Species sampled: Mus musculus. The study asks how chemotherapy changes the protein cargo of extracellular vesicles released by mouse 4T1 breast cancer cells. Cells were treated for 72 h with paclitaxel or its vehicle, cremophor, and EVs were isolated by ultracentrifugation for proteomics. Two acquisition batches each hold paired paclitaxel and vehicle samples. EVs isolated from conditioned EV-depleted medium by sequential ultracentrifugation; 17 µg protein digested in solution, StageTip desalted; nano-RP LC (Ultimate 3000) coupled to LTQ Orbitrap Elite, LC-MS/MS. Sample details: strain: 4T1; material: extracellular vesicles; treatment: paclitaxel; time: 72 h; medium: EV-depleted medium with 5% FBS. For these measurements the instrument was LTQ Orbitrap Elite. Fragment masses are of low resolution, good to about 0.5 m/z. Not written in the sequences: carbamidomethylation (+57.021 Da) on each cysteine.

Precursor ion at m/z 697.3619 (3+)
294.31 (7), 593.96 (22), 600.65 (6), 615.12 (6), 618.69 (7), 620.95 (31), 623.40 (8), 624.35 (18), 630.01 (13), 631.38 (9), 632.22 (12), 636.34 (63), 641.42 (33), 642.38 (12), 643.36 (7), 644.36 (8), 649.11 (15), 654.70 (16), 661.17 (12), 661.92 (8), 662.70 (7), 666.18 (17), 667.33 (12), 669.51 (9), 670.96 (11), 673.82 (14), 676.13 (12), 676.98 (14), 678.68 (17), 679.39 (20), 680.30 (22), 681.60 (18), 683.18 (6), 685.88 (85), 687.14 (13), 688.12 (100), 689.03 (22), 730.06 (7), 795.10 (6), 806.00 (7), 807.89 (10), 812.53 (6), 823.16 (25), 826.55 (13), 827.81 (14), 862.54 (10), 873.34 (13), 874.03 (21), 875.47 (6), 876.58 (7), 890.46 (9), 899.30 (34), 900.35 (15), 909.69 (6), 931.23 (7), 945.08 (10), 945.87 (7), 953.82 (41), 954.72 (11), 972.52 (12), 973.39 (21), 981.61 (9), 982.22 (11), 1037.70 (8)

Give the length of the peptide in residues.
20 residues long.

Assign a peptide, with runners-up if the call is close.
- ALCTGEKGTGSTTGKPLHFK [firm, 99%]

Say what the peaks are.
y18+++ (636.34); y18++ (953.82); b18++ (899.30); y5+ (641.42); y16++ (823.16); y13++ (666.18); y7+ (826.55); y17++ (873.34); y5+ M+1 (642.38); b6+ (632.22); b19++ (972.52); b14++ (661.17); y5-H2O+ (623.40); y14++ (730.06); y2+ (294.31)

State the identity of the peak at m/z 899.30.
The ion b18++ gives the peak at m/z 899.30; it corresponds to the first 18 residues (ALCTGEKGTGSTTGKPLH), charge 2+.